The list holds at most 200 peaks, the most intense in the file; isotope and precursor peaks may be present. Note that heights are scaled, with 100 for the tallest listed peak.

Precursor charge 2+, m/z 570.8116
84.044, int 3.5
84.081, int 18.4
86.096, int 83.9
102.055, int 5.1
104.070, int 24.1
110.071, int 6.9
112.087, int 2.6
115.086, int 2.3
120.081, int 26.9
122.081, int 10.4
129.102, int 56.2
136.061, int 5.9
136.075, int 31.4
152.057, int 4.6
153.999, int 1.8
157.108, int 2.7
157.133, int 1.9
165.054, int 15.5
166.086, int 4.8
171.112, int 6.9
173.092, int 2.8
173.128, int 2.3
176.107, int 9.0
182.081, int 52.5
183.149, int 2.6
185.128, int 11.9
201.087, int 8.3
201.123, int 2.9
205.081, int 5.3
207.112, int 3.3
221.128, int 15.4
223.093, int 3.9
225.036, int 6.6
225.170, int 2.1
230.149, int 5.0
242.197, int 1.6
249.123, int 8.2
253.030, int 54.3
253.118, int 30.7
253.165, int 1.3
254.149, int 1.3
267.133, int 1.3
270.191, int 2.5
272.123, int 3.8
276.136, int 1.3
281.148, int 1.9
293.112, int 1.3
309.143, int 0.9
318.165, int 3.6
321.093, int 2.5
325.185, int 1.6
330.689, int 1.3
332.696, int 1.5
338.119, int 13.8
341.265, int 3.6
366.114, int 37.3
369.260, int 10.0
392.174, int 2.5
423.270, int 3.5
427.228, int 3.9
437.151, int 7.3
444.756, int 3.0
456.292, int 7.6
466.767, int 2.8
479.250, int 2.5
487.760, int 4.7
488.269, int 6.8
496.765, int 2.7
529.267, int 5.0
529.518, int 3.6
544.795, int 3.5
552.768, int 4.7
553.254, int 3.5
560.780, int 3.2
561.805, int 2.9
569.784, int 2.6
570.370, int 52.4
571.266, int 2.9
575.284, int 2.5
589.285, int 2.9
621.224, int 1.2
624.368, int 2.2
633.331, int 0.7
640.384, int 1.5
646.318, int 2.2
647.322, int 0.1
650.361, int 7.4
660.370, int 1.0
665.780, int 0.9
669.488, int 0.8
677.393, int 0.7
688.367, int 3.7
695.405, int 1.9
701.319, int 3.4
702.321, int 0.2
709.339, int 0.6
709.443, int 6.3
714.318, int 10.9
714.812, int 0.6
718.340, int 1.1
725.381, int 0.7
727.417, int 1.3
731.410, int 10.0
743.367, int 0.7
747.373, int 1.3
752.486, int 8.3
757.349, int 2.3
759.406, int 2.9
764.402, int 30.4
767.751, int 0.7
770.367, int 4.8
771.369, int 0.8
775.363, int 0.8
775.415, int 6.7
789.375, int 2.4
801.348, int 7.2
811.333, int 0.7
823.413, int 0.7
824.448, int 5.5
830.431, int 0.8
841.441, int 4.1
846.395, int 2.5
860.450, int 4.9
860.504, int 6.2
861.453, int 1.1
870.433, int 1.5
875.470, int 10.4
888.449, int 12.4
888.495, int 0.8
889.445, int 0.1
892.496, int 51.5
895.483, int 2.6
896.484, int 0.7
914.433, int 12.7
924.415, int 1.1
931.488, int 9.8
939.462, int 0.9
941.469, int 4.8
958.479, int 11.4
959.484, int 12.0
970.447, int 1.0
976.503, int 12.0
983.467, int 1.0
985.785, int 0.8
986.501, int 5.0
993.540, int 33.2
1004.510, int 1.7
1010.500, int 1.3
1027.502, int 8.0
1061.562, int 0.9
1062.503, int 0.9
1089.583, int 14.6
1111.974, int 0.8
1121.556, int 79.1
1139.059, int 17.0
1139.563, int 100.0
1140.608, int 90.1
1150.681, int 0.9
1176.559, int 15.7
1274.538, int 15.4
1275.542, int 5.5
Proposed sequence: FTKNQRISF, probability 99%
Modifications: none; Monoisotopic mass: 1139.6087 Da; Precursor error: -0.1 ppm; Intensity explained: 30%; Cleavages seen: 7 of 8; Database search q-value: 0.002; From protein: 2'-5'-oligoadenylate synthase 2 (OAS2, P29728); Neutral mass: 1139.609 Da
Peak labels: 1140.608 precursor, 86.096 immonium L/I, 892.496 y7, 993.540 y8, 253.118 y2, 764.402 y6, 120.081 immonium F, 84.081 immonium K-NH3, 221.128 a2, 875.470 y7-NH3, 249.123 b2, 650.361 y5, 488.269 b8^2+, 775.415 b6, 860.504 a7, 166.086 y1, 84.044 immonium Q-NH3, 444.756 b7^2+, 561.805 precursor-H2O^2+, 112.087 immonium R-NH3, 747.373 y6-NH3, 888.495 b7, 633.331 y5-NH3

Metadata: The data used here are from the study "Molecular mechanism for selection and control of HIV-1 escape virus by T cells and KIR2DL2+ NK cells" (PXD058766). Species in the dataset: Homo sapiens and Human immunodeficiency virus 1. Sample details: strain: CD4.221-C*12:02; material: B lymphoblastoid cells; treatment: HIV-1 NL4-3 infection; genotype: virus wild type; time: 3 days post infection; extract: HLA class I peptides (W6/32 immunoprecipitation); fraction: even fraction pool. Protease treatment was omitted before the peptides were measured. The mass spectrometer used for acquisition was Q Exactive HF.